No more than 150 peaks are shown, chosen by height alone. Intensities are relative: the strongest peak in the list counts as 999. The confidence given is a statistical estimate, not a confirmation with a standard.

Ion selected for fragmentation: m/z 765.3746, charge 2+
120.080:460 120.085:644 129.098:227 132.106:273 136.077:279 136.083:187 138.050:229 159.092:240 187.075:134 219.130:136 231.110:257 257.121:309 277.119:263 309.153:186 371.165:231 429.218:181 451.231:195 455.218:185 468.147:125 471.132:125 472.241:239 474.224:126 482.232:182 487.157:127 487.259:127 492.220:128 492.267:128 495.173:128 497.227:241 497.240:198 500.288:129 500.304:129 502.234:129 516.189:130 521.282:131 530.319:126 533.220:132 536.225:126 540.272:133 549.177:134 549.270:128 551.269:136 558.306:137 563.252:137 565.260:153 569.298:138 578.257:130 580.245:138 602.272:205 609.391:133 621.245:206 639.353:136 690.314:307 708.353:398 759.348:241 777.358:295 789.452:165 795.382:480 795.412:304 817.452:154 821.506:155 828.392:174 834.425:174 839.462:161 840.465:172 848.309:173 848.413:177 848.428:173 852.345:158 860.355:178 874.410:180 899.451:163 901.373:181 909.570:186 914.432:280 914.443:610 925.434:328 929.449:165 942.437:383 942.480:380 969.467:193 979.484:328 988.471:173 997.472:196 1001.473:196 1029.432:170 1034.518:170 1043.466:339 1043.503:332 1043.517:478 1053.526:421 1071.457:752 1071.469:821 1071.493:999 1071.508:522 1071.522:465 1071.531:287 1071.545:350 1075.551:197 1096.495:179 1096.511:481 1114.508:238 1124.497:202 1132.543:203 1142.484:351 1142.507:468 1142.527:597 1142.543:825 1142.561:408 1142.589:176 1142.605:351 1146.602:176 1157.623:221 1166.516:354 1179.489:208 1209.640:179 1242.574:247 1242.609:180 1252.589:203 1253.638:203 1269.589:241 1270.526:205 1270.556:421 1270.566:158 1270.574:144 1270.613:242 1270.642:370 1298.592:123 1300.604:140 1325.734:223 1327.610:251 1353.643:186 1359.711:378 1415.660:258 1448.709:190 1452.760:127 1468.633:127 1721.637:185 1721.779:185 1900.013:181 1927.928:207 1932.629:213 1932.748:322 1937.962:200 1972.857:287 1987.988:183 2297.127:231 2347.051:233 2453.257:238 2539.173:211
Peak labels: 1253.638 is y12+, 277.119 is b2+, 708.353 is b6+, 795.382 is b7+, 942.437 is b8+, 1071.493 is b9+, 1142.527 is b10+, 1270.574 is b11+, 1327.610 is b12+, 925.434 is b8-NH3+, 563.252 is b10-NH3++, 1252.589 is b11-H2O+, 1043.503 is a9+, 120.080 is immonium F
Interpretation: EFGRFASFEAQGAL (confidence 99%)
PTMs: none; Formula: C70H100N18O21; Monoisotopic mass: 1528.7310 Da; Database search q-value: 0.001; Protein match: HLA class II histocompatibility antigen, DR alpha chain (HLA-DRA, P01903); Species: Homo sapiens; Neutral mass: 1528.735 Da; Stretches of unproven order: E1-F2, G3-A6, A13-L14

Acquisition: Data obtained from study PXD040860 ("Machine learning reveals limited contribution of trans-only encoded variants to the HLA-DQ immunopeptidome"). The sample was taken from Homo sapiens. Sample conditions: run type: fraction series; strain: IHW09072; material: HLA-homozygous B lymphoblastoid cells; medium: RPMI with 15% fetal bovine serum and sodium pyruvate; extract: HLA-DQ-bound peptides (SPVL3 antibody affinity eluate); fraction: RP-HPLC fraction 23. Note that the peptides were measured with no protease digestion. Spectra were acquired on TripleTOF 5600.